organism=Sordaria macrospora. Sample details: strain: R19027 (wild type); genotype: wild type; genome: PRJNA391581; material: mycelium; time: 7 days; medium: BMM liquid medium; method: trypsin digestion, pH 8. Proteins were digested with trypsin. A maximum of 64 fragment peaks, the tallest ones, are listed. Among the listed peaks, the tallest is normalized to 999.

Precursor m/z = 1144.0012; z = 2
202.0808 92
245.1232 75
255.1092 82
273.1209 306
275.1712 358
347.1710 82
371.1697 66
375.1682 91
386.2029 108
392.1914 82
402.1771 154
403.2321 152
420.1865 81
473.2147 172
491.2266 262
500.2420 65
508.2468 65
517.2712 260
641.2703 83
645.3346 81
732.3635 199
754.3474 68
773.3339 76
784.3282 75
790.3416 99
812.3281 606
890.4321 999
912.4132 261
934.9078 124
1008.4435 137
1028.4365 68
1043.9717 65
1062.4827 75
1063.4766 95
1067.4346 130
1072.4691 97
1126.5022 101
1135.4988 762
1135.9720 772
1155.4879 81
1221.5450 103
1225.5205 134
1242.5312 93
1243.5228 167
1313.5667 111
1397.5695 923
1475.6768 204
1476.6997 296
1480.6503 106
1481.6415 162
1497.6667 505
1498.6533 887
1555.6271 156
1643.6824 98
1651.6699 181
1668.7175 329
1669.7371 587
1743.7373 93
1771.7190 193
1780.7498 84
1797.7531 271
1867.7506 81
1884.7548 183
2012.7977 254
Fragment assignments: 275.1712 y3; 403.2321 y4; 517.2712 y5; 645.3346 y6; 732.3635 y7; 890.4321 y9; 1155.4879 y12; 1242.5312 y13; 1313.5667 y14; 1497.6667 y16; 1668.7175 y18; 202.0808 b3; 273.1209 b4; 420.1865 b5; 491.2266 b6; 790.3416 b9; 1397.5695 b16; 1555.6271 b18; 1884.7548 b21; 2012.7977 b22; 386.2029 y4-NH3; 500.2420 y5-NH3; 1067.4346 y11-NH3; 1225.5205 y13-NH3; 1480.6503 y16-NH3; 1651.6699 y18-NH3; 1063.4766 y23-NH3++; 255.1092 b4-H2O; 402.1771 b5-H2O; 473.2147 b6-H2O; 773.3339 b9-NH3; 1028.4365 b12-NH3; 1243.5228 b15-NH3; 1867.7506 b21-NH3; 245.1232 a4; 392.1914 a5; 1135.4988 parent-NH3++; 347.1710 internal FAQ; 371.1697 internal QNQ; 1481.6415 y16-NH3 M+1
Candidates:
  SGGAFAQGNPSASAGDSASQNQGAK, carrying a sodium ion in place of a proton (+21.982 Da) at an undetermined site	90%
From protein: Uncharacterized protein (SMACR_06294, A0A8S9A3K9); Location: 32-56; Observed mass: 2285.988 Da